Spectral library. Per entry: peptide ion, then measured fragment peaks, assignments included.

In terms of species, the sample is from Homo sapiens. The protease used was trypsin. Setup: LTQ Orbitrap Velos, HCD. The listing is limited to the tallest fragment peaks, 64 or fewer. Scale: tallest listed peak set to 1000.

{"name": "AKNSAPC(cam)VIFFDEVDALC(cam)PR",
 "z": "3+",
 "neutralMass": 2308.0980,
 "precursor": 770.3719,
 "mz": [102.055,103.054,110.071,115.086,120.081,129.102,133.043,136.075,167.081,175.119,185.128,185.164,199.179,200.139,202.081,217.081,227.174,230.095,233.163,245.076,255.144,258.090,261.159,263.102,266.149,267.148,272.171,273.118,295.142,304.277,329.163,357.157,384.185,392.143,401.212,410.168,415.175,429.208,432.200,454.238,455.224,470.241,472.248,539.211,545.284,616.321,729.327,731.346,800.407,810.390,811.376,828.400,830.415,879.404,924.451,941.484,959.457,1074.485,1088.556,1221.551,1350.626,1368.618,1479.684,1481.704],
 "intensity": [64,55,43,49,974,239,49,89,53,131,35,46,76,104,43,48,53,58,43,161,99,154,53,117,45,133,339,39,55,35,65,303,42,57,114,120,76,46,454,83,73,160,194,53,302,527,114,1000,37,42,74,250,401,55,44,243,302,430,127,313,63,235,37,49],
 "label": ["immonium E","","","","immonium F","","immonium C(cam)","","","y1","internal-AL","","","b2","internal-NS","internal-DE-CO","","internal-PC(cam)-CO","internal-IF-CO","internal-DE","y2-NH3","internal-PC(cam)","internal-IF","internal-FD","","internal-FF-CO","y2","internal-NSA","internal-FF","","","internal-PC(cam)V","b4-NH3","internal-FDE","b4","internal-FFD","y3-NH3","","y3","b5-H2O","b5-NH3","internal-PC(cam)VI","b5","internal-FFDE","y4","y5","b7","y6","a8","b8-H2O","b8-NH3","b8","y7","","b9-NH3","b9","y8","y9","b10","y10","","y11","b13","y12"]}
Certainty: near certain, 98%

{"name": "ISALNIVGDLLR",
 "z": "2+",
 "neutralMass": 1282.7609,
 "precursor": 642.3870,
 "mz": [129.102,136.075,155.117,157.133,159.076,173.128,175.118,183.112,185.128,200.138,201.123,209.128,215.138,227.102,228.133,229.118,246.155,254.149,271.175,272.159,286.138,288.202,296.196,299.170,300.154,314.133,316.149,340.221,341.181,341.216,351.165,357.248,368.192,369.175,374.169,384.259,385.170,385.242,386.202,387.185,401.285,454.264,464.247,471.291,481.274,482.258,499.286,516.313,567.349,573.333,595.343,600.380,612.373,671.417,672.401,784.500,785.486,855.538,882.499,899.527,970.565,1012.610,1083.648,1170.679],
 "intensity": [29,77,35,99,45,264,220,355,68,70,278,40,37,34,171,43,42,559,34,286,27,53,57,88,71,42,51,28,48,57,28,83,47,90,29,35,33,36,113,51,262,106,32,27,45,176,109,52,43,503,31,115,31,271,1000,148,373,126,60,792,216,249,256,269],
 "label": ["","","","internal-AL-CO","internal-SA","a2","y1","b2-H2O","internal-AL","internal-LN-CO","b2","","","","internal-LN","internal-DL","","b3-H2O","y2-NH3","b3","internal-GDL","y2","","internal-ALN","","","","","","internal-LNI","","a4","","","","y3-NH3","","b4","internal-SALN","","y3","","","a5","b5-H2O","b5-NH3","b5","y4","","y5","b6-NH3","","b6","","y6","","y7","","y8-NH3","y8","","y9","y10","y11"]}
Certainty: near certain, 99%